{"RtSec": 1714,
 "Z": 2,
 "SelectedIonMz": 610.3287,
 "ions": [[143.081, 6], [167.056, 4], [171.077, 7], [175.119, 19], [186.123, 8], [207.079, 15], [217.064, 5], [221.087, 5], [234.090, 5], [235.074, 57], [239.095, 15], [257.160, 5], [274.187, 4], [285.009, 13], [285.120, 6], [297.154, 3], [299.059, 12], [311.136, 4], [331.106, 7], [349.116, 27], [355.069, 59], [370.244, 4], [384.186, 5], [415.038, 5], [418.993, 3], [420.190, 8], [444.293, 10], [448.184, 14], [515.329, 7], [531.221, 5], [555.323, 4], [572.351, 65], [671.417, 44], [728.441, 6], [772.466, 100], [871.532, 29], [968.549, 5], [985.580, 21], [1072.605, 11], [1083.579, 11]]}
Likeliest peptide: M[Oxidation]SNVTVGAGLVR, very high, 99%
Mods: oxidation on M1; Theoretical neutral mass: 1218.6391 Da; Mass error: +3.1 ppm; Bond coverage: 10 of 11; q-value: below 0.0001; Observed mass: 1218.643 Da; Residues the ladder does not order: G9-L10
Peak annotations: 171.077 b2-CH4SO, 175.119 y1, 207.079 a2, 217.064 b2-H2O, 235.074 b2, 257.160 y2-NH3, 274.187 y2, 285.120 b3-CH4SO, 331.106 b3-H2O, 349.116 b3, 370.244 y3-NH3, 384.186 b4-CH4SO, 420.190 a4, 444.293 y4, 448.184 b4, 515.329 y5, 531.221 b5-H2O, 555.323 y6-NH3, 572.351 y6, 671.417 y7, 772.466 y8, 871.532 y9, 968.549 y10-NH3, 985.580 y10, 1072.605 y11

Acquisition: The peptides come from proteins digested with trypsin. Mass spectrometer Q Exactive, fragmentation HCD.